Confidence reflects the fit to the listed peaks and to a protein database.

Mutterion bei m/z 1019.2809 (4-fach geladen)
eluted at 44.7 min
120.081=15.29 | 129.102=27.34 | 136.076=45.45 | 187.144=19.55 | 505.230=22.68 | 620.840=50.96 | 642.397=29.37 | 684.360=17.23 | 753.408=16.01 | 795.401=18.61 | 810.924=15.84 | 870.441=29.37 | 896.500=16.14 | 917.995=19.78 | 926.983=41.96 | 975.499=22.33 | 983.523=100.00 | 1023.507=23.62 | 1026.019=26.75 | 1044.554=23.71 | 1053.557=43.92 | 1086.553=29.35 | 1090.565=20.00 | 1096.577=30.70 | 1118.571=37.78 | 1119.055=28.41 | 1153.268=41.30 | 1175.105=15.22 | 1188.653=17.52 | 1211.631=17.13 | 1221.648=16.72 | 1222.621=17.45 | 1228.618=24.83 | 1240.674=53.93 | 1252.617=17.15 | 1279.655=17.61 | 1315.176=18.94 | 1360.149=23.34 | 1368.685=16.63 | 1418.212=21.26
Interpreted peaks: {"y5": 642.397, "y9": 1044.554, "y11": 1240.674, "y11^2": 620.840, "b8": 896.500, "b9": 983.523, "b11": 1211.631, "b13^2": 684.360, "y16-NH3^2": 870.441}
Possible sequences: {"RIQNGDIVSLDVGAIVDGWHGDNAMTVPVGMVDPEKLR": 0.60, "something else": 0.40}
Observed mass: 4073.094 Da

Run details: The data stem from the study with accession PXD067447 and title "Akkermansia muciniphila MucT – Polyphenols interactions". Origin (species): Akkermansia muciniphila ATCC BAA-835. Protein cleavage by trypsin. Fragmentation was carried out by HCD, with Orbitrap Exploris 480 as the instrument.